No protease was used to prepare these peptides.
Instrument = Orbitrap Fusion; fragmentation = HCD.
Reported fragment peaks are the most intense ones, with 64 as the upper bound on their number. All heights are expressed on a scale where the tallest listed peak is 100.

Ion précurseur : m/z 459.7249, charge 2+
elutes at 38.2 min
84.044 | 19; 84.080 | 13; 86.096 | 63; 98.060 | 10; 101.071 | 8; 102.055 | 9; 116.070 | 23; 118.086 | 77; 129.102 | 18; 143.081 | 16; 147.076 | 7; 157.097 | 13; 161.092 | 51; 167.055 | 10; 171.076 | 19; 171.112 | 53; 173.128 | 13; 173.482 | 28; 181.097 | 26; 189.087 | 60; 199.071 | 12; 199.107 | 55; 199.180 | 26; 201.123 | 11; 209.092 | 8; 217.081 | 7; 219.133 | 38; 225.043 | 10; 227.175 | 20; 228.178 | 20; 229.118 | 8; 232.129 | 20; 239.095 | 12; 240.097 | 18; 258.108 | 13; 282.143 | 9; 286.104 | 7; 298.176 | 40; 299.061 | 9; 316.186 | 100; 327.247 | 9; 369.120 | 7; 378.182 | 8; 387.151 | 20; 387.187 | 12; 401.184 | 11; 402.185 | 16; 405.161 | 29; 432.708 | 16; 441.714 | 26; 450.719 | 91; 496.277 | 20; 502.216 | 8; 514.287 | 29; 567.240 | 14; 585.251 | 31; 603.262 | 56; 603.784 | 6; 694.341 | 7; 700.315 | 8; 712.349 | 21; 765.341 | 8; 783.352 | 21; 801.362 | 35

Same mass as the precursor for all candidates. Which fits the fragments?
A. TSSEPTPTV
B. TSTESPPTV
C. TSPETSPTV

Candidate A: TSSEPTPTV. Matched b and y ion counts: 10 for A, 7 for B and 7 for C.

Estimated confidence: firm
Labelled peaks: 84.044 is imm(E-H2O), 102.055 is imm(E), 118.086 is y1, 161.092 is a2, 171.076 is b2-H2O, 171.112 is int(PT-CO), 181.097 is int(PT-H2O), 189.087 is b2, 199.071 is int(SE-H2O), 199.107 is int(PT), 201.123 is y2-H2O, 217.081 is int(SE), 219.133 is y2, 258.108 is b3-H2O, 298.176 is y3-H2O, 316.186 is y3, 387.151 is b4-H2O, 405.161 is b4, 450.719 is parent-H2O^2, 496.277 is y5-H2O, 502.216 is b5, 514.287 is y5, 585.251 is b6-H2O, 603.262 is b6, 700.315 is b7, 712.349 is y7-H2O, 783.352 is b8-H2O, 801.362 is b8